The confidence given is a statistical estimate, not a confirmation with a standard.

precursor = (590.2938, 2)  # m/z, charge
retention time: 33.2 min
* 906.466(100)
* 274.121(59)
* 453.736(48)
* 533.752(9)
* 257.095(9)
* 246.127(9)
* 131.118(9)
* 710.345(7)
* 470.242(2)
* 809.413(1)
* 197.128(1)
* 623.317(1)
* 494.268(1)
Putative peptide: LC[Carbamidomethyl]PVSETFAR
Match probability: 0.99
Chemical formula: C51H82N14O16S
Matched intensity: 93%
Neutral mass: 1178.573 Da
Residues the ladder does not order: T7-R10
Assignments: 906.466: y8, 274.121: b2, 453.736: y8^2, 533.752: y9^2, 246.127: a2, 710.345: y6, 470.242: b4, 809.413: y7, 197.128: internal-PV, 623.317: y5, 494.268: y4

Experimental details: Recorded for this sample: run type: standard. The spectra were recorded with HCD fragmentation. The sample consists of synthetic peptides.